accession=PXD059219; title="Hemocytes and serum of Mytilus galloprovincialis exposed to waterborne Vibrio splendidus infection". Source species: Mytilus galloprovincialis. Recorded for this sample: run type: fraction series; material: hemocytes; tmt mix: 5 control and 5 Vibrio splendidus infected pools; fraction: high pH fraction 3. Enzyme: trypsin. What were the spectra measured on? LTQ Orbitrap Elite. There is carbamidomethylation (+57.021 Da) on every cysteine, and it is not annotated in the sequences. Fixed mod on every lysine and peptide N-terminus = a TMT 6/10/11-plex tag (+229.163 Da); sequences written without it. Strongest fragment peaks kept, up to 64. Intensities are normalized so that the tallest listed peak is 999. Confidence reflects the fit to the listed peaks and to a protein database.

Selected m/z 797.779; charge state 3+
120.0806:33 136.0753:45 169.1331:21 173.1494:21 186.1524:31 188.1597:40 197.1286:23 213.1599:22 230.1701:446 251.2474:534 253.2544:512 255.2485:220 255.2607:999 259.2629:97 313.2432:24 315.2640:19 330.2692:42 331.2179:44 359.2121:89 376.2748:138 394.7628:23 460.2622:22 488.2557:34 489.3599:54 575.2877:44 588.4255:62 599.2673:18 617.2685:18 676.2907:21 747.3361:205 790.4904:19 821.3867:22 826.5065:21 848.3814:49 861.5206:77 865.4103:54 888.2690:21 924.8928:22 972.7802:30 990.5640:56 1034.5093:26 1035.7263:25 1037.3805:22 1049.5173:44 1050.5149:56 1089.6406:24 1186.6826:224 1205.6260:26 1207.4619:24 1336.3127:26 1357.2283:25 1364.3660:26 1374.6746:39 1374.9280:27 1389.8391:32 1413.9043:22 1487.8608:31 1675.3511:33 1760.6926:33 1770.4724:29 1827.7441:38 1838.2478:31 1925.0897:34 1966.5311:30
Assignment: EESGDTKPVEASDVLK (confidence 0.99)
PTMs: only the fixed ones
Chemical formula: C95[13C]12H178N21[15N]3O36
Calculated monoisotopic mass: 2390.3149 Da
Bond coverage: 13 of 15
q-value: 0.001
Measured neutral mass: 2390.315 Da
Fragment ions:
120.0806 33 unknown
136.0753 45 unknown
169.1331 21 unknown
173.1494 21 unknown
186.1524 31 unknown
188.1597 40 unknown
197.1286 23 unknown
213.1599 22 unknown
230.1701 446 whole tag
251.2474 534 unknown
253.2544 512 unknown
255.2485 220 unknown
255.2607 999 unknown
259.2629 97 unknown
313.2432 24 unknown
315.2640 19 unknown
330.2692 42 unknown
331.2179 44 a1
359.2121 89 b1
376.2748 138 y1
394.7628 23 unknown
460.2622 22 a2
488.2557 34 b2
489.3599 54 y2
575.2877 44 b3
588.4255 62 y3
599.2673 18 int PVEASD
617.2685 18 unknown
676.2907 21 unknown
747.3361 205 b5
790.4904 19 y5
821.3867 22 unknown
826.5065 21 unknown
848.3814 49 b6
861.5206 77 y6
865.4103 54 unknown
888.2690 21 unknown
924.8928 22 unknown
972.7802 30 unknown
990.5640 56 y7
1034.5093 26 unknown
1035.7263 25 unknown
1037.3805 22 unknown
1049.5173 44 unknown
1050.5149 56 unknown
1089.6406 24 y8
1186.6826 224 y9
1205.6260 26 b7
1207.4619 24 unknown
1336.3127 26 unknown
1357.2283 25 unknown
1364.3660 26 unknown
1374.6746 39 unknown
1374.9280 27 unknown
1389.8391 32 unknown
1413.9043 22 unknown
1487.8608 31 unknown
1675.3511 33 unknown
1760.6926 33 unknown
1770.4724 29 unknown
1827.7441 38 unknown
1838.2478 31 unknown
1925.0897 34 unknown
1966.5311 30 unknown